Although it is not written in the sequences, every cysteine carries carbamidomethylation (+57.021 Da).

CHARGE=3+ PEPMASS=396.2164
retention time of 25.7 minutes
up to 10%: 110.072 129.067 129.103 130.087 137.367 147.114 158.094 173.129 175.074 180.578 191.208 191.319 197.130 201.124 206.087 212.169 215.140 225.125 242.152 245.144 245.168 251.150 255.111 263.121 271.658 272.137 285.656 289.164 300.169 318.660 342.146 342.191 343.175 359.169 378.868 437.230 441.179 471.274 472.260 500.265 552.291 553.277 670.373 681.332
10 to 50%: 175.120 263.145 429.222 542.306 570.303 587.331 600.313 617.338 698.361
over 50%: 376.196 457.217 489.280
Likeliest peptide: DRANLQLSNR
P(correct): 99%
Elemental formula: C47H83N19O17
Theoretical neutral mass: 1185.6214 Da
Mass error: +5.0 ppm
Intensity explained: 83%
Cleavages seen: 8 of 9
Protein match: Cingulin-like protein 1 (CGNL1, Q0VF96)
Organism: Homo sapiens
Precursor neutral mass: 1185.627 Da
Ion assignments:
y1-NH3 158.094
internal LS-CO 173.129
y1 175.120
internal LS 201.124
internal LQ 242.152
y4^2+ 245.144
b2-NH3 255.111
b2 272.137
b5^2+ 285.656
y2 289.164
y5-H2O^2+ 300.169
internal RAN 342.191
b3 343.175
y3-NH3 359.169
y3 376.196
a4 429.222
b4 457.217
y4-H2O 471.274
y4 489.280
a5 542.306
b5-H2O 552.291
b5-NH3 553.277
b5 570.303
y5-NH3 600.313
y5 617.338
b6-NH3 681.332
b6 698.361

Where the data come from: Sample origin: Homo sapiens. The proteins were cleaved with trypsin. Peptides were fragmented with HCD.